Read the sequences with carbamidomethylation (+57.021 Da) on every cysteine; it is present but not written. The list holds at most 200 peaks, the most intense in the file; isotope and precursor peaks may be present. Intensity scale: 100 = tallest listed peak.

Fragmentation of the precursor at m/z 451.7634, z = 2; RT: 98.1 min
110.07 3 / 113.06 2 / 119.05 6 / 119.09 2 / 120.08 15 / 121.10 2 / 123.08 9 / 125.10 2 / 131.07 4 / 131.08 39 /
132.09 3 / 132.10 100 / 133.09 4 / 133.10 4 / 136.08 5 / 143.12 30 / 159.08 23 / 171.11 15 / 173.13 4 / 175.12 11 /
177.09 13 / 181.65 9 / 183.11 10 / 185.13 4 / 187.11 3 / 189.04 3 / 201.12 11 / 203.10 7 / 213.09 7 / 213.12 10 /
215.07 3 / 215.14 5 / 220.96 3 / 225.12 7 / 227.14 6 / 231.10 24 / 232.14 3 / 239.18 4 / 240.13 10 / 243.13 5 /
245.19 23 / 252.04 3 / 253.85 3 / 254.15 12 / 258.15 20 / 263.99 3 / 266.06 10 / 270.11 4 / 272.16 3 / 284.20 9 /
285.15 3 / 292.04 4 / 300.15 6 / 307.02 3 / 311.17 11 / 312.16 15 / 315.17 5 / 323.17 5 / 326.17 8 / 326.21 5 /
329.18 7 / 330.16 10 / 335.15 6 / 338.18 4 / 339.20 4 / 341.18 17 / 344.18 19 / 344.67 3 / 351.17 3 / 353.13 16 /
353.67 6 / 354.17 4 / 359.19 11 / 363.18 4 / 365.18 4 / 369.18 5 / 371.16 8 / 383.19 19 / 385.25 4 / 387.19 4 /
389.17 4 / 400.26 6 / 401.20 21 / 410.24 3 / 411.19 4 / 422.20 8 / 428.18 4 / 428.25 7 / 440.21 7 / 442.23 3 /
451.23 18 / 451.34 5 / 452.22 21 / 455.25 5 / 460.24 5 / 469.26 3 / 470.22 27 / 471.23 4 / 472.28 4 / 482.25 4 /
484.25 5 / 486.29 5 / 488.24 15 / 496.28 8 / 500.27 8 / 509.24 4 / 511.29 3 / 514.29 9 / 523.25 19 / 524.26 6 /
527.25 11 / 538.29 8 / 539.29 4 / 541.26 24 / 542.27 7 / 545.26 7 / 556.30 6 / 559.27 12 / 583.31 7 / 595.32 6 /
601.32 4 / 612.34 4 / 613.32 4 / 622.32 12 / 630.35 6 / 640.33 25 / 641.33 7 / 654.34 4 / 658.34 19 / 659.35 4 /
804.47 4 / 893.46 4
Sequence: SAVTELGLI
Assignment confidence: confident
Mods: none
Monoisotopic mass: 901.5120 Da
Matched intensity: 40%
Backbone bonds with an ion: 7 of 8
Source protein: Malate dehydrogenase (mdh, P9WK13)
Protein's organism: Mycobacterium tuberculosis
Residues the ladder does not order: S1-A2
Fragment assignments: a2 131.08, y1 132.10, y1+i 133.10, b2 159.08, b3-H2O 240.13, y2 245.19, int(AVT-H2O) 254.15, b3 258.15, int(AVT) 272.16, y3-H2O 284.20, int(ELG) 300.15, int(VTE-H2O) 312.16, int(TEL-H2O) 326.17, int(VTE) 330.16, b4-H2O 341.18, int(TEL) 344.18, b4 359.19, int(AVTE) 401.20, a5 460.24, b5-H2O 470.22, b5-H2O+i 471.23, b5 488.24, b6-H2O 583.31, b6 601.32, a7 630.35, b7-H2O 640.33, b7-H2O+i 641.33, b7 658.34, b7+i 659.35

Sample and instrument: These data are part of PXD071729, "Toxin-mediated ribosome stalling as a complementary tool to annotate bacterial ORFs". Origin (species): Mycobacterium tuberculosis H37Rv. Proteolysis: trypsin. Instrument used: Orbitrap Eclipse.